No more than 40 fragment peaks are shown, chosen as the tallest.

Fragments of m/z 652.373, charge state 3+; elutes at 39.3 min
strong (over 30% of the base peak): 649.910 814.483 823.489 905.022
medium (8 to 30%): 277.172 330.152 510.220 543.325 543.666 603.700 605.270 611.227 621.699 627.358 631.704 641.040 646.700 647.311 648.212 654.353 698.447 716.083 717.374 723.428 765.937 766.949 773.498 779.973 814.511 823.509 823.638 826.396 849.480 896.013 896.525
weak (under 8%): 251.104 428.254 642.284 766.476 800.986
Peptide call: IFKITGLGVKGIAPYSYAG - 0.90
Modifications: none
Elemental formula: C94H147N21O24
Share of listed intensity explained: 53%
Cleavages seen: 6 of 18
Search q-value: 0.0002
Protein's organism: Mus musculus
Measured neutral mass: 1954.097 Da
Interpreted peaks: {"814.483": "b16-H2O^2+", "823.489": "b16^2+", "649.910": "b13^2+", "905.022": "b17^2+", "779.973": "b15^2+", "773.498": "b7", "698.447": "b14^2+", "646.700": "parent-NH3^3+", "896.013": "b17-H2O^2+", "251.104": "internal YS"}

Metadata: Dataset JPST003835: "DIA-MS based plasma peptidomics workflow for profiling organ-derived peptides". Taxonomy: Mus musculus. Recorded for this sample: material: liver; extract: endogenous peptide extract. Protease digestion: not performed. The experiment used timsTOF HT as its mass spectrometer.